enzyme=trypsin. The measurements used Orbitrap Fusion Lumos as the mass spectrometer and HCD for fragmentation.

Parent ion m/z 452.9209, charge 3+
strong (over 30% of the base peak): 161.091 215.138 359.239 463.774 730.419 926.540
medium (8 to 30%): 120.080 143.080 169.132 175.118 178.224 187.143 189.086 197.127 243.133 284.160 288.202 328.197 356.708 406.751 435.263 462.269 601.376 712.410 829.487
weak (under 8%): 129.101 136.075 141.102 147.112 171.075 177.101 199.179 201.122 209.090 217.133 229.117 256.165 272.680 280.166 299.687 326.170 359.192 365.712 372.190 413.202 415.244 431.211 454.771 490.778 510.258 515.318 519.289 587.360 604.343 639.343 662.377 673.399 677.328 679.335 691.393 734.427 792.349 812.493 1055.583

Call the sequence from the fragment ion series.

Precursor record: m/z 452.9209 | charge 3+ | neutral mass 1355.741 Da.

y ladder, starting at 19.018 for water plus a proton, read from the C-terminus:
y1 175.118: +156.100 = R
y2 288.202: +113.084 = L/I
y3 359.239: +71.037 = A
y 601.376: +242.137 = a gap that may be E + L/I, or K + N (this step gives no order)
y 730.419: +129.043 = E
y 829.487: +99.068 = V
y 926.540: +97.053 = P
y 1055.583: +129.043 = E
Going from the last y ion to the whole peptide (MH+): 301.17 = an unassigned stretch

Reading the b ions from the N-terminus, with a proton (1.007) as the start:
b2 189.086: +188.079 = a gap that may be G + M, or S + T (this step gives no order)
b4 431.211: +242.125 = a gap that may be E + L/I, or K + N (this step gives no order)

From b 189.086, y 1055.583 and the neutral mass: 113.09 = L/I

The steps fix [gap 188.079]LEPVE[gap 242.137]ALR, where a mass stands for residues that they leave open. L is written for L/I.

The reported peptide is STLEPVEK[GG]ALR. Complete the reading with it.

- ST: calculated 188.080, observed 188.079
- K[GG]: calculated 242.138, observed 242.137
Total: 1355.741 Da calculated, 1355.741 Da from the precursor.

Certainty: 99%
Labelled peaks: y1 +R = 175.12, y2 +L = 288.20, y3 +A = 359.24, y4 +K[GG] = 601.38, y5 +E = 730.42, y5++ = 365.71, y6 +V = 829.49, y6++ = 415.24, y7 +P = 926.54, y7++ = 463.77, y8 +E = 1055.58, b2 +ST = 189.09, b4 +LE = 431.21, y5-H2O = 712.41, y5-H2O++ = 356.71, y7-H2O++ = 454.77, y8-H2O++ = 519.29, b2-H2O = 171.08, b3-H2O = 284.16, b4-H2O = 413.20, b5-H2O = 510.26, a2 = 161.09, internal-PV-CO = 169.13, internal-TL-CO = 187.14, internal-PV = 197.13, internal-VE-CO = 201.12, internal-TL = 215.14, internal-VE = 229.12, internal-LE = 243.13, internal-EPV = 326.17, internal-PVEK[GG]A = 639.34